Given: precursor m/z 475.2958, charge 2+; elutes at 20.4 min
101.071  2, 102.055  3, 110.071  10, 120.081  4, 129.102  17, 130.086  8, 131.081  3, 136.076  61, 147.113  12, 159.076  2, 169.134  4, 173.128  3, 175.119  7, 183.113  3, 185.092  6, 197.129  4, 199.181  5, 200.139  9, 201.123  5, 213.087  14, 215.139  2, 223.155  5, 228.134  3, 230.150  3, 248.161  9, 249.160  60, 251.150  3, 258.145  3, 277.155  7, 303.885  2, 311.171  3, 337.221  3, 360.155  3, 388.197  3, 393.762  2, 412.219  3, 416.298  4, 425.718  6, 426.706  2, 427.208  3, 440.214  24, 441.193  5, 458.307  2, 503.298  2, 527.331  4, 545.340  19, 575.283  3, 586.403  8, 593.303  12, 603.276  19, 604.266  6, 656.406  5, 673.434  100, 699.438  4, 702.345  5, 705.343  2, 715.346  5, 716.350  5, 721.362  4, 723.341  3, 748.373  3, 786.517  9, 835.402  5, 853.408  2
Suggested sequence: YISGILRK (0.95)
Elemental formula: C44H76N12O11; Precursor mass error: +1.5 ppm; Share of listed intensity explained: 55%; Bond coverage: 5 of 7; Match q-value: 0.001; Observed mass: 948.577 Da
Ions assigned:
101.071  2 "none", 102.055  3 "none", 110.071  10 "none", 120.081  4 "none", 129.102  17 "y1-H2O", 130.086  8 "y1-NH3", 131.081  3 "none", 136.076  61 "Imm-Y", 147.113  12 "y1", 159.076  2 "none", 169.134  4 "none", 173.128  3 "int IS-CO", 175.119  7 "none", 183.113  3 "int IS-H2O", 185.092  6 "none", 197.129  4 "none", 199.181  5 "none", 200.139  9 "none", 201.123  5 "int IS", 213.087  14 "none", 215.139  2 "none", 223.155  5 "none", 228.134  3 "none", 230.150  3 "none", 248.161  9 "none", 249.160  60 "a2", 251.150  3 "none", 258.145  3 "int ISG", 277.155  7 "b2", 303.885  2 "none", 311.171  3 "none", 337.221  3 "y6++", 360.155  3 "none", 388.197  3 "none", 393.762  2 "y7++", 412.219  3 "none", 416.298  4 "y3", 425.718  6 "none", 426.706  2 "none", 427.208  3 "none", 440.214  24 "none", 441.193  5 "none", 458.307  2 "none", 503.298  2 "none", 527.331  4 "none", 545.340  19 "none", 575.283  3 "none", 586.403  8 "y5", 593.303  12 "none", 603.276  19 "none", 604.266  6 "none", 656.406  5 "y6-NH3", 673.434  100 "y6", 699.438  4 "none", 702.345  5 "none", 705.343  2 "none", 715.346  5 "none", 716.350  5 "none", 721.362  4 "none", 723.341  3 "none", 748.373  3 "none", 786.517  9 "y7", 835.402  5 "none", 853.408  2 "none"

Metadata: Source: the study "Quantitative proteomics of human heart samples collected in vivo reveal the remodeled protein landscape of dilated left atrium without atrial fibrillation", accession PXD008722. Organism of origin: Homo sapiens. Experimental condition: material: right atrium biopsy; clinical group: mitral valve regurgitation; fraction: 6. Enzymatic digestion was performed using trypsin. Precursors were fragmented using HCD; instrument: Q Exactive.